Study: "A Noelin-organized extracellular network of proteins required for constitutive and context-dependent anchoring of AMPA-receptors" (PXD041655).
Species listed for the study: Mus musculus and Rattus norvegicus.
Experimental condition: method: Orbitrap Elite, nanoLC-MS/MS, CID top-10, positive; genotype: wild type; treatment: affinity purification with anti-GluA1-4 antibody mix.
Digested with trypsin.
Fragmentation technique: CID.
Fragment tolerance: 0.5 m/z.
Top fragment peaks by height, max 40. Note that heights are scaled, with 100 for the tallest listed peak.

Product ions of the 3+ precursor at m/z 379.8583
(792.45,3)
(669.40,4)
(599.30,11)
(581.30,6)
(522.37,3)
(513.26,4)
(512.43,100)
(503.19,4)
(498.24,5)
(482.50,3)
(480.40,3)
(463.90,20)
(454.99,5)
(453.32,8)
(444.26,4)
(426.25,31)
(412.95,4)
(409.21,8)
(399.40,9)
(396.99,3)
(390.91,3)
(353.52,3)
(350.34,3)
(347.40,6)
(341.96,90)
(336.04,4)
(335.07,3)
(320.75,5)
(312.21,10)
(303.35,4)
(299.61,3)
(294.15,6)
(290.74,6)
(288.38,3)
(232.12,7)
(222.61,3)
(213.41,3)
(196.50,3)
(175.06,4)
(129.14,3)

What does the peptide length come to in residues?
A total of 9 residues.

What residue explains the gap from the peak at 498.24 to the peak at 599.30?
Gap: 101.06 | Match: threonine (T) | Residue mass: 101.05

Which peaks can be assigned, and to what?
426.25 = y3+, 599.30 = b5+, 312.21 = y2+, 409.21 = y3-NH3+, 581.30 = b5-H2O+, 498.24 = b4+, 320.75 = y5++, 175.06 = y1+

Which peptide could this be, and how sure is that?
{"[-17.0265]-QEKETLNHR": "99%"}

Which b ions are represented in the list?
b4 and b5.

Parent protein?
Unconventional myosin-Va (Myo5a, Q99104, Mus musculus), residues 1036 to 1044.